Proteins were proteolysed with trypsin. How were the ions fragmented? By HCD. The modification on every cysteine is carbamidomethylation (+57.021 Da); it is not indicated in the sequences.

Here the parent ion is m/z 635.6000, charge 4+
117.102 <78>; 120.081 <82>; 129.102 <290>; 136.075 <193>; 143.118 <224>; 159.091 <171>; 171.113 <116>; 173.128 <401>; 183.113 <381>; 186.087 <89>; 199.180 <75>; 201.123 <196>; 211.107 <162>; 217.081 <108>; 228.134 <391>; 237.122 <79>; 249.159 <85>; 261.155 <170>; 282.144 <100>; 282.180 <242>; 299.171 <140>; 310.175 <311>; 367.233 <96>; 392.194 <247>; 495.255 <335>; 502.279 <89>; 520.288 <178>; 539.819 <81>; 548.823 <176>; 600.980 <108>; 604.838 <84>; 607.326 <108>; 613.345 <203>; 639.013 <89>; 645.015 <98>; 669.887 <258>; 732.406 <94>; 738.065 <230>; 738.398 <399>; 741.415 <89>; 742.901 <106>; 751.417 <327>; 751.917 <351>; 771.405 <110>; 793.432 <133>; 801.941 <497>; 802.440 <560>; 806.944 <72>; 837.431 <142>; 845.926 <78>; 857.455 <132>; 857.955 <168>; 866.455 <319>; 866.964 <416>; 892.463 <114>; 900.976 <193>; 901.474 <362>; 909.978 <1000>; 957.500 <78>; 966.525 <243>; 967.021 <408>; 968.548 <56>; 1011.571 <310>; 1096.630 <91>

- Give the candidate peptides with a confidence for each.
  (-17.03)-QVVQGLLSETYLEAHRIVKMNK
Chance of being right: 0.90
Also possible: nothing close

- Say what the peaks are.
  {"y1-H2O": 129.102, "Imm-Y": 136.075, "int GL-CO": 143.118, "int GL": 171.113, "int LS-CO": 173.128, "a2": 183.113, "int QG": 186.087, "int LS": 201.123, "b2": 211.107, "int SE": 217.081, "int VQ": 228.134, "y2": 261.155, "a3": 282.180, "int QGL": 299.171, "b3": 310.175, "y3": 392.194, "b5": 495.255, "y4-H2O": 502.279, "y4": 520.288, "y9++": 548.823, "y10++": 613.345, "y11++": 669.887, "y12-NH3++": 742.901, "y12++": 751.417, "y12++ isotope": 751.917, "y13-NH3++": 793.432, "y13++": 801.941, "y13++ isotope": 802.440, "y14-H2O++": 857.455, "y14-NH3++": 857.955, "y14++": 866.455, "y14++ isotope": 866.964, "y15-H2O++": 900.976, "y15-NH3++": 901.474, "y15++": 909.978, "y16++": 966.525, "y16++ isotope": 967.021, "y9": 1096.630}

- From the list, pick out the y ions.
  y2, y3, y4, y9, y10, y11, y12, y13, y14, y15 and y16.

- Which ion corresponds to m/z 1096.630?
  Ion y9 is the peak at m/z 1096.630: the last 9 residues (AHRIVKMNK), charge 1+.